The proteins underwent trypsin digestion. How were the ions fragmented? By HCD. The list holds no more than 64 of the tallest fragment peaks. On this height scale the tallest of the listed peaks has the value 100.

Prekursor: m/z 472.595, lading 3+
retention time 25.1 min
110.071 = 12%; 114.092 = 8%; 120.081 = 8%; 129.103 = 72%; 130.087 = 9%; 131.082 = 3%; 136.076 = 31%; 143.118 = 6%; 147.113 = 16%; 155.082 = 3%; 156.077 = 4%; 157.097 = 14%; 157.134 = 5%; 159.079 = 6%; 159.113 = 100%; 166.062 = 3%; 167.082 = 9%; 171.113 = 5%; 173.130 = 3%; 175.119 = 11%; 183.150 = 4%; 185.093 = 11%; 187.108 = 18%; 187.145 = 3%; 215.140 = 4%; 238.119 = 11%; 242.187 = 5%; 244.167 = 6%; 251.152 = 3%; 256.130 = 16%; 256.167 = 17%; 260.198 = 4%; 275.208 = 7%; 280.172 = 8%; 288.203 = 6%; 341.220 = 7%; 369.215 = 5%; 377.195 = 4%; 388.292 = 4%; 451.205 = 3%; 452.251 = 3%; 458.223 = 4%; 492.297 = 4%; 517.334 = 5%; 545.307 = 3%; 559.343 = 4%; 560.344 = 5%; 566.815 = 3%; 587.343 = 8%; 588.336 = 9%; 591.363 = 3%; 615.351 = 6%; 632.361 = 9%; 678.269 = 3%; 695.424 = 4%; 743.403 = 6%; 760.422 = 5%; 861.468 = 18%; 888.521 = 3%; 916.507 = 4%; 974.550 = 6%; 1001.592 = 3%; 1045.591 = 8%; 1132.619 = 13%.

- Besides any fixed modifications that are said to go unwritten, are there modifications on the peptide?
  Negative.

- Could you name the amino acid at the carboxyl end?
  Lysine, i.e. K.

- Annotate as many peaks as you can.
  y1 +K 147.113, y2 +K 275.208, y3 +L 388.292, y4 +E 517.334, y5 +D 632.361, y6 +Q 760.422, y7 +T 861.468, y8 +L 974.550, y9 +A 1045.591, y10 +S 1132.619, y10++ 566.815, b2 +SV 187.108, y1-H2O 129.103, y1-NH3 130.087, a2 159.113, a3 256.167, int(PS-CO) 157.097, int(PS-H2O) 167.082, int(PS) 185.093, int(LT-CO) 187.145, int(LT) 215.140, int(PSA-H2O) 238.119, int(LK) 242.187, int(PSA) 256.130, int(PSAL) 369.215, int(LTQD) 458.223

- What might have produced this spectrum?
  SVPSALTQDELKK, confident, 99%

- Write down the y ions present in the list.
  y1, y2, y3, y4, y5, y6, y7, y8, y9 and y10.